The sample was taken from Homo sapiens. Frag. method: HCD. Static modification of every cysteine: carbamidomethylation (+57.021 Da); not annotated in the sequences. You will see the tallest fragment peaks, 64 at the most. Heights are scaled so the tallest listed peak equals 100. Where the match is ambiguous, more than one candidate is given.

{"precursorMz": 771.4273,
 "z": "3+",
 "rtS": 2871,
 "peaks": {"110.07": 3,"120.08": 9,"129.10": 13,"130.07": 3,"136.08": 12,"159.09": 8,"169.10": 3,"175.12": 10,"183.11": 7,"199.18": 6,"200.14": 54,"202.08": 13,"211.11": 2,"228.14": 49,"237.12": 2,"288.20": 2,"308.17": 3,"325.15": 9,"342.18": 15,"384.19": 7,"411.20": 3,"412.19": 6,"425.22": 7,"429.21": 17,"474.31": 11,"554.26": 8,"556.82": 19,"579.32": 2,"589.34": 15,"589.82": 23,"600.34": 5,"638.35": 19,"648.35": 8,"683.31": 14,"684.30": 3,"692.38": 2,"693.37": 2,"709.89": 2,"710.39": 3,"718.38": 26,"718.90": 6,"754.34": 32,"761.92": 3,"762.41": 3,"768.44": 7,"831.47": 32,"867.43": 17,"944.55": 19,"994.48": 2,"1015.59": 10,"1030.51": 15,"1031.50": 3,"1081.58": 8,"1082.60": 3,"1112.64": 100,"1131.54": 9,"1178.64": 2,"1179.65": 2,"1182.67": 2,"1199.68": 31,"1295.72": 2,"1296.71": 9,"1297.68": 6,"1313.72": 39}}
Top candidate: [+42.0106]-FVDVIRNLNSPALLEDSVIR
Match confidence: strong, 90%
Formula: C103H170N28O32
Calculated mass: 2311.2536 Da
Precursor error: +2.8 ppm
Share of listed intensity explained: 63%
Backbone bonds with an ion: 11 of 19
Organism: Homo sapiens
Measured neutral mass: 2311.260 Da
Peak identities: 120.08 -> immonium F; 169.10 -> int(PA); 175.12 -> y1; 200.14 -> int(NL-28); 202.08 -> int(NS); 228.14 -> int(NL); 288.20 -> y2; 342.18 -> int(NLN); 429.21 -> int(NLNS); 474.31 -> y4; 556.82 -> y10^2; 589.34 -> y5; 600.34 -> y11^2; 648.35 -> y12-18^2; 718.38 -> y6; 761.92 -> y14-18^2; 762.41 -> y14-17^2; 831.47 -> y7; 944.55 -> y8; 1015.59 -> y9; 1112.64 -> y10; 1199.68 -> y11; 1295.72 -> y12-18; 1313.72 -> y12